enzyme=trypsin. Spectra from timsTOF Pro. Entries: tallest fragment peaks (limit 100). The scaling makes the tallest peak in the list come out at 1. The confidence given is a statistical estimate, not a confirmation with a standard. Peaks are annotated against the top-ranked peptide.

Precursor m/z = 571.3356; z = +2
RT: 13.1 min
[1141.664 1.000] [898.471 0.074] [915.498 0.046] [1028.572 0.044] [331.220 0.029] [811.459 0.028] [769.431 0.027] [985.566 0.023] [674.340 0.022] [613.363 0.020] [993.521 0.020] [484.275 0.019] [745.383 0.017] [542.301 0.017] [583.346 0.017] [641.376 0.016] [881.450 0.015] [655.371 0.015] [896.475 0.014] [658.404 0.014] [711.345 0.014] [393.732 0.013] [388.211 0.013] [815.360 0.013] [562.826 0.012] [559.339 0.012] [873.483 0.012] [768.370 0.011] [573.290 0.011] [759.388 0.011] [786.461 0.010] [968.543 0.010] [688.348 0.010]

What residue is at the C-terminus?
Arginine (R)

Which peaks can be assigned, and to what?
331.220 is y_2; 559.339 is y_4; 658.404 is y_5; 786.461 is y_6; 393.732 is y_6 2+; 915.498 is y_7; 1028.572 is y_8; 484.275 is b_4; 583.346 is b_5; 811.459 is b_7; 542.301 is y_4-NH3; 641.376 is y_5-NH3; 769.431 is y_6-NH3; 898.471 is y_7-NH3; 562.826 is precursor-NH3 2+; 1141.664 is precursor

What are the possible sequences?
IIEQVLDRR
Match confidence: 99%

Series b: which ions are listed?
b4, b5 and b7.

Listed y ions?
y2, y4, y5, y6, y7 and y8.

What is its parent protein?
Vacuolar protein sorting-associated protein 33B (Vps33b, P59016), residues 524 to 532.

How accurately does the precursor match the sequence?
Referenced to the computed m/z of 571.3380, the error is -4.3 ppm.